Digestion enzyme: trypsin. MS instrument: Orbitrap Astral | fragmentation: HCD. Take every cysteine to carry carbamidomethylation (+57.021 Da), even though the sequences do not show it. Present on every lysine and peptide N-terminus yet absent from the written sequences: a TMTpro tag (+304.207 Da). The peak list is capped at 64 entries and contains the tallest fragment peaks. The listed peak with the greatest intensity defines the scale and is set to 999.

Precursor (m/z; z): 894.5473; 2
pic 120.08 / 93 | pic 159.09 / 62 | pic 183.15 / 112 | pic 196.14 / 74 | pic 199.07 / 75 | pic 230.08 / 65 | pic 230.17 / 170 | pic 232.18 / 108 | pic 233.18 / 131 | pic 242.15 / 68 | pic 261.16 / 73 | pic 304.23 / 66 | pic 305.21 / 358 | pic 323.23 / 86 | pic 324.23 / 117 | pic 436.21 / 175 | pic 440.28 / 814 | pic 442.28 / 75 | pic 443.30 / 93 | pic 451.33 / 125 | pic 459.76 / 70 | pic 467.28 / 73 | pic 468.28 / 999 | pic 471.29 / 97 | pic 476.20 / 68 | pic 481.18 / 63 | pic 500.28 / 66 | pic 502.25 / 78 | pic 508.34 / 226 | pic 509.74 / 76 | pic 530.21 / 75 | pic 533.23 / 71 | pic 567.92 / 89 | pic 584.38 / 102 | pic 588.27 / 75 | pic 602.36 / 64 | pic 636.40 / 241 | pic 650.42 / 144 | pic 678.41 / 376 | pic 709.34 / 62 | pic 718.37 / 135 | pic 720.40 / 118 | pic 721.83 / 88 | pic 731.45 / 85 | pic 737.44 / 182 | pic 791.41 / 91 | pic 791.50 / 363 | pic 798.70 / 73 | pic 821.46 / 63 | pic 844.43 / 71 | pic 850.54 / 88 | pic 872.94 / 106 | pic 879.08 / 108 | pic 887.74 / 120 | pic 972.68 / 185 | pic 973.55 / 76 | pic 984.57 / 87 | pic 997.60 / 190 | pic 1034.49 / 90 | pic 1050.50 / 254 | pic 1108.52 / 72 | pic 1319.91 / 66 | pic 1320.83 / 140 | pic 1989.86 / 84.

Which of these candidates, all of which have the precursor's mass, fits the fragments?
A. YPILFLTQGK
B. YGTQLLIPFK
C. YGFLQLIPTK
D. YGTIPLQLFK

A

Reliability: firm
Assigned peaks: 120.08 (F immonium) | 261.16 (internal LF) | 305.21 (cleaved tag) | 324.23 (internal PIL) | 440.28 (a(1)+) | 451.33 (y(1)+) | 468.28 (b(1)+) | 471.29 (internal PILF) | 508.34 (y(2)+) | 584.38 (internal PILFL) | 636.40 (y(3)+) | 650.42 (a(3)+) | 678.41 (b(3)+) | 737.44 (y(4)+) | 791.50 (b(4)+) | 850.54 (y(5)+) | 997.60 (y(6)+) | 1320.83 (y(9)+)